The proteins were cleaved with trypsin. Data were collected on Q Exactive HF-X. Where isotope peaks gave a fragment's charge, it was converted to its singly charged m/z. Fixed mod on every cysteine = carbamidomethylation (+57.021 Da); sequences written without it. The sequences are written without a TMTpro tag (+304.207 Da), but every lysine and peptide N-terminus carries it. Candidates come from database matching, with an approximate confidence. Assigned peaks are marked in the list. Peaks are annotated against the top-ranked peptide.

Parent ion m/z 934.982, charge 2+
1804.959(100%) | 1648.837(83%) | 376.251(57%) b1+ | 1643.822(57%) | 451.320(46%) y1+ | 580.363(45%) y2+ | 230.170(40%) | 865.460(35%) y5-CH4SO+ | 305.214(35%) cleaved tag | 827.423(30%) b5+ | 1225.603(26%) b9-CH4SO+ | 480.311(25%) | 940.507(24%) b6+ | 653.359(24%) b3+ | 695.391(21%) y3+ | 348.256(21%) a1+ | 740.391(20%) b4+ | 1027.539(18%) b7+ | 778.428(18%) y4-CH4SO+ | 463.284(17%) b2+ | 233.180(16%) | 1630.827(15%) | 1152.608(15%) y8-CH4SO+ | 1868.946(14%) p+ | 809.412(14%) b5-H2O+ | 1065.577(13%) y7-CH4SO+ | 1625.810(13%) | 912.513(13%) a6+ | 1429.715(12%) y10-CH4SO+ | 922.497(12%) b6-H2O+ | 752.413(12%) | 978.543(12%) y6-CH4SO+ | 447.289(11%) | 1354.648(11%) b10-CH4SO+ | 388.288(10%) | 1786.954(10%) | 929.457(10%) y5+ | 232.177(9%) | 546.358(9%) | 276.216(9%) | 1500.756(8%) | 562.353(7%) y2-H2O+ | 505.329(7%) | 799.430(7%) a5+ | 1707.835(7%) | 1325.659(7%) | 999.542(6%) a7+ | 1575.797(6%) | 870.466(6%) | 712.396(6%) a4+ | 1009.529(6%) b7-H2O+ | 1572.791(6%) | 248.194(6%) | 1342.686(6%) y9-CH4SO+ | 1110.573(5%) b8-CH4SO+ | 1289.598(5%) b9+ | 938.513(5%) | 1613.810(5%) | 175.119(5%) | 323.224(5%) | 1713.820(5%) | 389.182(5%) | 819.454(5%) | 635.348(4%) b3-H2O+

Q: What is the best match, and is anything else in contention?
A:
1. ASW(+3.99)SSLSM(+15.99)DEK [0.90]

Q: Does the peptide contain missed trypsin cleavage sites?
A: Count: 0.